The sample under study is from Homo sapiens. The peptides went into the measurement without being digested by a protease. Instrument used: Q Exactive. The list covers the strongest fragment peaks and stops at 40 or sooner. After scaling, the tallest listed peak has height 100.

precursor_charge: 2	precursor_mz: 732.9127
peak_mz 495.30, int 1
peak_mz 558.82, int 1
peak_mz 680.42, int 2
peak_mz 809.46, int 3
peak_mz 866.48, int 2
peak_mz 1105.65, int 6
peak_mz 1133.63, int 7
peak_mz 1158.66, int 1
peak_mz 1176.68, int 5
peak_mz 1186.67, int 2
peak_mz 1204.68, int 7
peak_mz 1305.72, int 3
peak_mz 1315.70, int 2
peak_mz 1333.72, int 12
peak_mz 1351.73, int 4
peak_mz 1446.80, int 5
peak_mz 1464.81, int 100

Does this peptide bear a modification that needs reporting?
Modifications to report: none.

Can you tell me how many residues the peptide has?
15 amino acid residues.

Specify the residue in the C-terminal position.
It is leucine or isoleucine (L/I).

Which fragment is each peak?
b5 495.30
b12-17^2 558.82
b7 680.42
b8 809.46
b9 866.48
a12 1105.65
b12 1133.63
a13 1176.68
b13-18 1186.67
b13 1204.68
a14 1305.72
b14-18 1315.70
b14 1333.72
precursor 1464.81

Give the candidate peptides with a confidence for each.
APRVAGKEGPGLAEL, secure, 99%

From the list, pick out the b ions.
b5, b7, b8, b9, b12, b13 and b14.

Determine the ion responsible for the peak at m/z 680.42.
That's b7 at m/z 680.42, in other words the first 7 residues (APRVAGK), charge 1+.

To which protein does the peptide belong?
Vacuolar protein sorting-associated protein 51 homolog (VPS51, Q9UID3), residues 431 to 445.

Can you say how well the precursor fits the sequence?
The deviation from the calculated m/z of 732.9121 is +0.8 ppm.